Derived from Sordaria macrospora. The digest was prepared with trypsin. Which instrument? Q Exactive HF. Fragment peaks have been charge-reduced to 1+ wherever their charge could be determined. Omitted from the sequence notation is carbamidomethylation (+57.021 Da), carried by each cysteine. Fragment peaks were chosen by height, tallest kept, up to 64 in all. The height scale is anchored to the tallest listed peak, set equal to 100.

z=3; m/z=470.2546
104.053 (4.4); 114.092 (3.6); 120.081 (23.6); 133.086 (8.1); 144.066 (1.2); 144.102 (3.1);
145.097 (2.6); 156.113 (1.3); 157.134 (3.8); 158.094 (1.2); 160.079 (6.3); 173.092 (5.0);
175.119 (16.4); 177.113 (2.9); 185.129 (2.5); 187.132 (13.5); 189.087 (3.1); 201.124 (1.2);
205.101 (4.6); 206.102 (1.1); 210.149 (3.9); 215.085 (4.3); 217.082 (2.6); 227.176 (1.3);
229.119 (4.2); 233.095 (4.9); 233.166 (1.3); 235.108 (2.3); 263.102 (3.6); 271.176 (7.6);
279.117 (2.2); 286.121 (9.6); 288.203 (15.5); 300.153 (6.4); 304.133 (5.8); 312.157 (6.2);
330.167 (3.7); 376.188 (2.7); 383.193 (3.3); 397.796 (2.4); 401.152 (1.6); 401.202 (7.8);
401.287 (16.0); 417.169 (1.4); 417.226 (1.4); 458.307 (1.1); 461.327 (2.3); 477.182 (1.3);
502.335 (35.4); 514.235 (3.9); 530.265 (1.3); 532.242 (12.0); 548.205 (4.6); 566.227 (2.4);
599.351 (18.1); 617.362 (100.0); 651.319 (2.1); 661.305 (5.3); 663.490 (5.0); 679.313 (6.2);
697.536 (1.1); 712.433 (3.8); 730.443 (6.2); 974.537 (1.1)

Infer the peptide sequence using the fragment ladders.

Precursor m/z = 470.2546, charge = 3+, neutral mass = 1407.742 Da.

From the C-terminus, the y series, with water plus one proton (19.018) as its origin:
y1 175.119: +156.101 = R
y2 288.203: +113.084 = L/I
y3 401.287: +113.084 = L/I
y4 502.335: +101.048 = T
y5 617.362: +115.027 = D
y6 730.443: +113.081 = L/I
Delta (MH+ - last y): 678.31 = an unassigned stretch

We read the b series from the N-terminus, starting from a proton (1.007):
b2 233.095: +232.088 = tentatively M + T, order unknown
b3 304.133: +71.038 = A
b5 532.242: +228.109 = tentatively D + L/I, or E + V, or M + P, order unknown
b6 679.313: +147.071 = F

These steps get as far as <gap 232.088>A<gap 228.109>FLDTLLR, leaving the gaps open. Any L could be I.

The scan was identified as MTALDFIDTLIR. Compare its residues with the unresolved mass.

- MT: calculated 232.088, observed 232.088
- LD: calculated 228.111, observed 228.109
Total: 1407.743 Da calculated, 1407.742 Da from the precursor.

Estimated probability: 99%
Fragment ions: y1 (175.119), y2 (288.203), y3 (401.287), y4 (502.335), y5 (617.362), y6 (730.443), b2 (233.095), b3 (304.133), b5 (532.242), b6 (679.313), y1-NH3 (158.094), y2-NH3 (271.176), y5-H2O (599.351), y6-H2O (712.433), y8-H2O (974.537), b2-H2O (215.085), b3-H2O (286.121), b5-H2O (514.235), b6-H2O (661.305), a2 (205.101), a6 (651.319), internal-TA-CO (145.097), internal-AL-CO (157.134), internal-TA (173.092), internal-AL (185.129), internal-DT-CO (189.087), internal-LD-CO (201.124), internal-DT (217.082), internal-LI (227.176), internal-LD (229.119), internal-DF-CO (235.108), internal-DF (263.102), internal-ALD (300.153), internal-IDT-H2O (312.157), internal-IDT (330.167), internal-LDF (376.188), internal-TALD (401.202), immonium M (104.053), immonium F (120.081), a2 M+1 (206.102)